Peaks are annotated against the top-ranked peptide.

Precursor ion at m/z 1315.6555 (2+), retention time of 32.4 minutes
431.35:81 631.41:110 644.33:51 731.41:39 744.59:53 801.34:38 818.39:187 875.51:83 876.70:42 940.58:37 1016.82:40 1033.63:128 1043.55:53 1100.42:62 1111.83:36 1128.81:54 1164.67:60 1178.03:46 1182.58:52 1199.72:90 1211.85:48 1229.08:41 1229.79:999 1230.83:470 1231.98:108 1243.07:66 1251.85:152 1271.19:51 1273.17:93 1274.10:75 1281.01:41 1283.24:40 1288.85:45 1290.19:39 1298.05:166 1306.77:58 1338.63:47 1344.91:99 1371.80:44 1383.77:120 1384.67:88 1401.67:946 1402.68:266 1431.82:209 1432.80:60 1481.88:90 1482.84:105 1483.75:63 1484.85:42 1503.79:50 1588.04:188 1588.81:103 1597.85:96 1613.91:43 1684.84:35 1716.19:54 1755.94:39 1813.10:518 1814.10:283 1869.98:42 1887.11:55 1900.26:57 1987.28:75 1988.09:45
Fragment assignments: 431.35 [y5], 631.41 [y7], 744.59 [y8], 875.51 [y9], 1033.63 [y11], 1229.79 [y13], 1344.91 [y14], 1431.82 [y15], 1588.04 [y17], 1813.10 [y20], 1251.85 [y28^2+], 644.33 [b7], 731.41 [b8], 818.39 [b9], 1043.55 [b12], 1199.72 [b14], 1401.67 [b16], 1597.85 [b18], 1684.84 [b19], 1755.94 [b20], 1887.11 [b21], 1211.85 [y13-H2O], 801.34 [b9-NH3], 1182.58 [b14-NH3], 1383.77 [b16-H2O], 1481.88 [b17-NH3], 1869.98 [b21-NH3], 1306.77 [p-H2O^2+], 876.70 [y9 13C], 1230.83 [y13 13C], 1402.68 [b16 13C], 1432.80 [y15 13C], 1814.10 [y20 13C]
Candidate sequences:
1. KNSGGAESSPGAGVSDPVSAMITVGLGGK: secure
Mods: none; Calculated mass: 2629.3017 Da; Intensity explained: 75%; Bonds covered: 14 of 28

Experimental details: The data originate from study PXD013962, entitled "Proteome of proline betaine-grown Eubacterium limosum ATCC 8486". The sample originates from Eubacterium limosum. Sample conditions: strain: ATCC 8486; material: cells; medium: defined medium with 50 mM proline betaine; treatment: growth substrate proline betaine. The proteins were cleaved with trypsin. Note that the instrument was Orbitrap Fusion. The fragment scans are low resolution (about ±0.5 m/z).